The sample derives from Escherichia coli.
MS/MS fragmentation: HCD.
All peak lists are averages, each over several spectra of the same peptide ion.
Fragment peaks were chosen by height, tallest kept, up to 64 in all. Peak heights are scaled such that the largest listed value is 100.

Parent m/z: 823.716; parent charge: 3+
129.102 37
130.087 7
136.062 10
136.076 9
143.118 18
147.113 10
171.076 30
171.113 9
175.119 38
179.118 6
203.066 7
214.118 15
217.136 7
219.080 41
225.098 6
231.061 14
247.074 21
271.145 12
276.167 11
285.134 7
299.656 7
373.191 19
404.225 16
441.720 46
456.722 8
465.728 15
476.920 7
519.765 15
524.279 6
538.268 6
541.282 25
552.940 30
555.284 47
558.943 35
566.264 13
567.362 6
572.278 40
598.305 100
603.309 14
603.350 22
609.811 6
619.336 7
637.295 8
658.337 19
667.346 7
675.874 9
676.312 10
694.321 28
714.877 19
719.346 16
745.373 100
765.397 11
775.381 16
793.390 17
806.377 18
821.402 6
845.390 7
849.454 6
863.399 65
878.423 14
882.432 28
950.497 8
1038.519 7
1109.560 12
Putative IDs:
#1 M(ox)AT(ph)VSMRDMLKAGVHFGHQTR: low, 55%
#2 M(ox)ATVS(ph)MRDMLKAGVHFGHQTR: very low, 35%
Organism: Escherichia coli
Fragment assignments, assuming the first: y6 = 745.37, y5 = 598.31, y10^2+ = 555.28, y7^2+ = 441.72, b2 = 219.08, y1 = 175.12, y7 = 882.43, y4 = 541.28, DM internal = 247.07, y6^2+ = 373.19, y3 = 404.23, y9^2+ = 519.77, y10 = 1109.56, y4^2+ = 271.15, y2 = 276.17, y12^2+ = 675.87, y5^2+ = 299.66, y11^2+ = 619.34, HF internal = 285.13, y9 = 1038.52